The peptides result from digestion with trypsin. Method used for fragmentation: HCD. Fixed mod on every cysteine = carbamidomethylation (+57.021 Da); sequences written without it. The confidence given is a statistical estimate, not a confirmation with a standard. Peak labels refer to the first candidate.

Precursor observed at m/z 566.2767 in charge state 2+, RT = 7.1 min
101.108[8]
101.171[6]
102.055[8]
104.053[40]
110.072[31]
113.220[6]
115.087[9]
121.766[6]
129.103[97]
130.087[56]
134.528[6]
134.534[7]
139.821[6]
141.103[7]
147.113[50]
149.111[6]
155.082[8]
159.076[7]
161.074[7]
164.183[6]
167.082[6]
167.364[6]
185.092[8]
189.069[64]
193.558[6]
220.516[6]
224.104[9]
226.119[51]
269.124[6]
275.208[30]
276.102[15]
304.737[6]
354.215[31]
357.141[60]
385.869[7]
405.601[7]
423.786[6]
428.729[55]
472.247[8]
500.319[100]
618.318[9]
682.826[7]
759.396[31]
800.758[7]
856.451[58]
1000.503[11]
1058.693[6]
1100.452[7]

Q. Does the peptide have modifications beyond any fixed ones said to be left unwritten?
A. Nope.

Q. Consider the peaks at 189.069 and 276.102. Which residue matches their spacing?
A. A residue mass of 87.032, that of serine (S), matches the observed gap of 87.033.

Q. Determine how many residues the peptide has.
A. Number of residues: 11.

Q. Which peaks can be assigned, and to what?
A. 147.113 is y1 | 275.208 is y2 | 500.319 is y4 | 759.396 is y7 | 856.451 is y8 | 428.729 is y8++ | 472.247 is y9++ | 1000.503 is y10 | 189.069 is b2 | 276.102 is b3 | 129.103 is y1-H2O | 130.087 is y1-NH3 | 161.074 is a2 | 155.082 is int. PG | 167.082 is int. SP-H2O | 185.092 is int. SP | 226.119 is int. PQ | 354.215 is int. PQK | 357.141 is int. PGSD | 101.108 is Imm-K | 104.053 is Imm-M

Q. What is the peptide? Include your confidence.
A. MGSPGSDPQKK [0.99]

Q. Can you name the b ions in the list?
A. b2 and b3.

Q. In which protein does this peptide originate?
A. NHS-like protein 3 (Nhsl3, A2A7S8), residues 1001 to 1011.